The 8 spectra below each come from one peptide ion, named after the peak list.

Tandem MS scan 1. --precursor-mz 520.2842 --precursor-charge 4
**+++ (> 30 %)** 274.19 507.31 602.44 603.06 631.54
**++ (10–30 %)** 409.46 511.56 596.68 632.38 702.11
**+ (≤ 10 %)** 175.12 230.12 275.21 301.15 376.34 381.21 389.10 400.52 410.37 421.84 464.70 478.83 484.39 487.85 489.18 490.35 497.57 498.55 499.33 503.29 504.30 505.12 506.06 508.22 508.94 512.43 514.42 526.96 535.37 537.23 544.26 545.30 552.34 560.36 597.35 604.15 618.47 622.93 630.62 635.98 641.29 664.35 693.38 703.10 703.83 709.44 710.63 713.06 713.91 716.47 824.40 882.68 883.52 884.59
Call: (tmt)-IFQGNK(tmt)DYHQDVR
Probability correct: 95%
Cleavages seen: 6 of 12
Precursor neutral mass: 2077.108 Da
Peak identities:
175.12 y1
274.19 y2
389.10 y3
409.46 y6++
596.68 b11-H2O+++ or b11-NH3+++
602.44 b11+++
618.47 b3
631.54 b7++
702.11 y9++

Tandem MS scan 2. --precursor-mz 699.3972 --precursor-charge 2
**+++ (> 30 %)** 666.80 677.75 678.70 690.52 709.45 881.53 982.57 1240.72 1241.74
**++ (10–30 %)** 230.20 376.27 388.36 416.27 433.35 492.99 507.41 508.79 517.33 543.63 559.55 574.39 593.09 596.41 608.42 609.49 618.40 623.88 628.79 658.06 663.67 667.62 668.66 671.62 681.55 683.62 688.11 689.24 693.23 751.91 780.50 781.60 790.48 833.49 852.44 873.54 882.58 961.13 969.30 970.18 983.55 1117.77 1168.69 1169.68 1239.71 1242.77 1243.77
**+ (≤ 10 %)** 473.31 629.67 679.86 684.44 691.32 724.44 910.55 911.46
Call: (tmt)-WTTATTMK(tmt)
Probability correct: 99%
Cleavages seen: 7 of 7
Precursor neutral mass: 1396.780 Da
Peak identities:
376.27 y1
388.36 a1
416.27 b1
507.41 y2
517.33 b2
608.42 y3
618.40 b3
690.52 precursor-H2O++
709.45 y4
780.50 y5
781.60 y5 isotope
790.48 b5
873.54 b6-H2O
881.53 y6
882.58 y6 isotope
982.57 y7
983.55 y7 isotope

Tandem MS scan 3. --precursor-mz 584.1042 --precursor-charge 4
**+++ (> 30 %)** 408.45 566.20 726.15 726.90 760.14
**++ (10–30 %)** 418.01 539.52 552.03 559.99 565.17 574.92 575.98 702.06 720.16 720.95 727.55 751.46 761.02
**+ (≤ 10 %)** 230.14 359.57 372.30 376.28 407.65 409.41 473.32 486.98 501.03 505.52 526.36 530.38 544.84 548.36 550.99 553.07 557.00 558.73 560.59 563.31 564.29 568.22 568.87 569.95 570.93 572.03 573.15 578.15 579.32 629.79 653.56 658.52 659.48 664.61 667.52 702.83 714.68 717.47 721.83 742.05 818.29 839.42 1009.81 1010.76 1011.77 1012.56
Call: (tmt)-LK(tmt)DGQQQNETK(tmt)K(tmt)
Probability correct: 99%
Cleavages seen: 5 of 11
Precursor neutral mass: 2332.388 Da
Peak identities:
376.28 y1
408.45 b3++
418.01 y3++
539.52 y5++ or y10-H2O+++
565.17 b6++
653.56 b11+++
667.52 y7++
760.14 y9++

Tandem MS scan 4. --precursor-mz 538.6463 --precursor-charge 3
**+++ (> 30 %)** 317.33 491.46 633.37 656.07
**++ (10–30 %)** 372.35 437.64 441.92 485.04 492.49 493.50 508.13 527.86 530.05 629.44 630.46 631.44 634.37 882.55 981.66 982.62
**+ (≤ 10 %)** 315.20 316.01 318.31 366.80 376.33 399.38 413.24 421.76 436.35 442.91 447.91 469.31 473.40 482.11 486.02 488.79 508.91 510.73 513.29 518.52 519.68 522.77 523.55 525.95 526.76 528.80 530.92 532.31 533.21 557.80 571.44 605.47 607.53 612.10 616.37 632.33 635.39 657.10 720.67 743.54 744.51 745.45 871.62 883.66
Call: (tmt)-VTTVIQNPM(ox)PIR
Probability correct: 90%
Cleavages seen: 5 of 11
Precursor neutral mass: 1612.917 Da
Peak identities:
372.35 y6++
532.31 y4
629.44 y5
630.46 b4
720.67 b11++
743.54 b5 or y6

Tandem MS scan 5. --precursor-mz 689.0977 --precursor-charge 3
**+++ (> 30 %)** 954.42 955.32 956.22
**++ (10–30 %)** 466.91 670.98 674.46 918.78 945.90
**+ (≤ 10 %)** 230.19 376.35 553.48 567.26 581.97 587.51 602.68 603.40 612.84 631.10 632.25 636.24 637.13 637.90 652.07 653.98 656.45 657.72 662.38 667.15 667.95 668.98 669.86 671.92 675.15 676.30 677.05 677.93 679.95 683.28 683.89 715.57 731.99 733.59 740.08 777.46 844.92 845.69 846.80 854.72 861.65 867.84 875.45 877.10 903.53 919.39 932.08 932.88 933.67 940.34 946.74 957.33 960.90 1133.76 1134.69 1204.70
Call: (tmt)-K(tmt)QSTTEAQK(tmt)K(tmt)
Probability correct: 90%
Cleavages seen: 5 of 9
Precursor neutral mass: 2064.271 Da
Peak identities:
376.35 y1
466.91 y4++
587.51 b1
740.08 y9++
845.69 b9++
903.53 b4
932.88 y4
1133.76 b6
1134.69 b6 isotope
1204.70 b7

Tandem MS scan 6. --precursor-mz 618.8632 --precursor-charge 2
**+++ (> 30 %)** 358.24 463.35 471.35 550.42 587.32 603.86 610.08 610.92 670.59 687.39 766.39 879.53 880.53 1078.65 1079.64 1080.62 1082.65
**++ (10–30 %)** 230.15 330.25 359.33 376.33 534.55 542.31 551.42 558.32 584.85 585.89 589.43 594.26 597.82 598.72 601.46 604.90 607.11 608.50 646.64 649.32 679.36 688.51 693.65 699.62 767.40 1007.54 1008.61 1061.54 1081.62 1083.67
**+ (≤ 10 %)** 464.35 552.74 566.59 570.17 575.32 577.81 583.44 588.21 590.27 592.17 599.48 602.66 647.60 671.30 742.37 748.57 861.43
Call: (tmt)-QLSESSK(tmt)
Probability correct: 99%
Cleavages seen: 6 of 6
Precursor neutral mass: 1235.712 Da
Peak identities:
330.25 a1
358.24 b1
359.33 b1 isotope
376.33 y1
463.35 y2
464.35 y2 isotope
471.35 b2
550.42 y3
551.42 y3 isotope
558.32 b3
610.08 precursor-H2O++
679.36 y4
687.39 b4
688.51 b4 isotope
766.39 y5
767.40 y5 isotope
861.43 b6
879.53 y6
880.53 y6 isotope

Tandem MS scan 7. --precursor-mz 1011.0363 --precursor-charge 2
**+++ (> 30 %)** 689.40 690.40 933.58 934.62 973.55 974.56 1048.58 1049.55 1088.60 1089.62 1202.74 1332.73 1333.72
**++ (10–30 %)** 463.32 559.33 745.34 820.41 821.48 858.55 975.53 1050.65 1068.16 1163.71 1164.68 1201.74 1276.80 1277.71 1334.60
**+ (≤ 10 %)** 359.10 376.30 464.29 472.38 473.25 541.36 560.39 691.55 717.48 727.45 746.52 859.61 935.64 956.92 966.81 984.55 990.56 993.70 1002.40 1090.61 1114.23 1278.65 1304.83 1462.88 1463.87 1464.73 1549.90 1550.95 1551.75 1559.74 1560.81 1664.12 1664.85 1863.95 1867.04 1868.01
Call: (tmt)-ELSWLDDLMPESK(tmt)
Probability correct: 99%
Cleavages seen: 10 of 12
Precursor neutral mass: 2020.058 Da
Peak identities:
376.30 y1
463.32 y2
472.38 b2
541.36 b3-H2O
559.33 b3
560.39 b3 isotope
689.40 y4
690.40 y4 isotope
717.48 a4
727.45 b4-H2O
745.34 b4
746.52 b4 isotope
820.41 y5
858.55 b5
859.61 b5 isotope
933.58 y6
973.55 b6
1002.40 precursor-H2O++
1048.58 y7
1049.55 y7 isotope
1088.60 b7
1089.62 b7 isotope
1163.71 y8
1201.74 b8
1276.80 y9
1332.73 b9
1462.88 y10
1549.90 y11

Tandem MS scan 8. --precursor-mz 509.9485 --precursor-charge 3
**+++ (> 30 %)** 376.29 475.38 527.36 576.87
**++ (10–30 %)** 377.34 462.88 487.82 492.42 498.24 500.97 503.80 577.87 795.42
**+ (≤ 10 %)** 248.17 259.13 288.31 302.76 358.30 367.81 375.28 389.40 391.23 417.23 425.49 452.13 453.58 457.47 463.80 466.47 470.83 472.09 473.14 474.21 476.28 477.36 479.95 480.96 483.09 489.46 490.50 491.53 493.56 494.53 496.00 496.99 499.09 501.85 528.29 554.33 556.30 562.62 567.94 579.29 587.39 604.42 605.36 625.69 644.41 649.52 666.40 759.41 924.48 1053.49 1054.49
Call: (tmt)-YSVSEEEVK(tmt)
Probability correct: 99%
Cleavages seen: 6 of 8
Precursor neutral mass: 1526.824 Da
Peak identities:
376.29 y1
377.34 y1 isotope
462.88 b6++
475.38 y2
476.28 y2 isotope
527.36 b7++
576.87 b8++
579.29 b3
587.39 y3-NH3
604.42 y3
605.36 y3 isotope
666.40 b4
795.42 b5
924.48 b6
1053.49 b7
1054.49 b7 isotope

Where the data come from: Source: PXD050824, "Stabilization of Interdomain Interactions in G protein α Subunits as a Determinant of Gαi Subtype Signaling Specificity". The sample under study is from Homo sapiens. Protein digestion was performed with trypsin. MS2 spectra: CID, acquired on Orbitrap Fusion. Expect fragment mass errors of up to 0.5 m/z.